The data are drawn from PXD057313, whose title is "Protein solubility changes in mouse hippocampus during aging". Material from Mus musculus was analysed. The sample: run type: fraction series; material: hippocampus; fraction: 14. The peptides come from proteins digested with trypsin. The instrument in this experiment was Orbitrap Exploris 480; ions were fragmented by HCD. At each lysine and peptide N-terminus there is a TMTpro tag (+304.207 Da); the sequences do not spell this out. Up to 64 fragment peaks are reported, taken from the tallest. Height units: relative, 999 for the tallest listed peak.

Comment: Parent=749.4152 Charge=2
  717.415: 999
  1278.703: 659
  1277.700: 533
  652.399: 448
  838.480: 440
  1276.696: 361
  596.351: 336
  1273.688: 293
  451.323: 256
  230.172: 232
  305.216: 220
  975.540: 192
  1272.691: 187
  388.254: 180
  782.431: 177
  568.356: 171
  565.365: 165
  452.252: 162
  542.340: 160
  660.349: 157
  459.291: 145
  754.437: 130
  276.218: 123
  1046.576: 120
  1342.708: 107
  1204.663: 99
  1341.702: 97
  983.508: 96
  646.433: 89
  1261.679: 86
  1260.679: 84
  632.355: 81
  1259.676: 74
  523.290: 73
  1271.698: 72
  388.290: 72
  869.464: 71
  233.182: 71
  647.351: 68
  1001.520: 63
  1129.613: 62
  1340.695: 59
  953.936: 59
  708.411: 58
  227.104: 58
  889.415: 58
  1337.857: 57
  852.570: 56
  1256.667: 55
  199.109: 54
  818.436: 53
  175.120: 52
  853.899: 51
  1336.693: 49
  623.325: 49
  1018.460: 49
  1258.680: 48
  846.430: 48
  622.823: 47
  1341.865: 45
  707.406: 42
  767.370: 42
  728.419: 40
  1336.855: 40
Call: M(ox)AHWSNK (confidence 99%)
Calculated monoisotopic mass: 1496.8055 Da
Source protein: Glutathione S-transferase Mu 1 (Gstm1, P10649)
Residues: 212-218
Neutral mass: 1496.816 Da
Explained peaks: 451.323 -> y(1) +K; 565.365 -> y(2) +N; 652.399 -> y(3) +S; 838.480 -> y(4) +W; 975.540 -> y(5) +H; 1046.576 -> y(6) +A; 452.252 -> b(1) +M(ox); 523.290 -> b(2) +A; 660.349 -> b(3) +H; 846.430 -> b(4) +W; 459.291 -> b(2)-64; 596.351 -> b(3)-64; 782.431 -> b(4)-64; 869.464 -> b(5)-64; 983.508 -> b(6)-64; 632.355 -> a(3); 818.436 -> a(4); 717.415 -> precursor-64^2+; 305.216 -> cleaved tag